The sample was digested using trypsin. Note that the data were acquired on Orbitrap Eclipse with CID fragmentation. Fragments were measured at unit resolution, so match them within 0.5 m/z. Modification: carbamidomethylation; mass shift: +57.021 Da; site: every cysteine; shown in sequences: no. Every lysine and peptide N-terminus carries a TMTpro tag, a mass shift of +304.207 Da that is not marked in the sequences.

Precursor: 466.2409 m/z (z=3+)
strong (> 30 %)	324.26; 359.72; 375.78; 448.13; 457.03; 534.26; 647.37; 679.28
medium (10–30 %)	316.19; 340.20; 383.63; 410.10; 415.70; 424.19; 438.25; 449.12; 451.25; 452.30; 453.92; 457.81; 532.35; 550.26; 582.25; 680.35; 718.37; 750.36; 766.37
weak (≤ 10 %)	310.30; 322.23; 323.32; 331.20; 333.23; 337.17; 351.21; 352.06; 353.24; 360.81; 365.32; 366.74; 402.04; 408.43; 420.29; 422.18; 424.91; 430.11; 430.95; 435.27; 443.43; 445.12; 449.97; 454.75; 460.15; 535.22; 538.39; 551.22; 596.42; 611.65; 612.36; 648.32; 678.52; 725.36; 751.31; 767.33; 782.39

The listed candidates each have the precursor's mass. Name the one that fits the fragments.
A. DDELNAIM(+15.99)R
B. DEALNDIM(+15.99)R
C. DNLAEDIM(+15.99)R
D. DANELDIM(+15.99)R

Best fit: C
b and y ions with a match: 6 for A, 5 for B, 11 for C and 5 for D.

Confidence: 0.99
Peak assignments:
  322.23 y2
  340.20 y5 2+
  359.72 b4 2+
  375.78 y6 2+
  420.29 b1
  424.19 b5 2+
  435.27 y3
  534.26 b2
  535.22 b2 13C
  538.39 b7 2+
  550.26 y4
  551.22 y4 13C
  647.37 b3
  648.32 b3 13C
  679.28 y5
  680.35 y5 13C
  718.37 b4
  750.36 y6
  751.31 y6 13C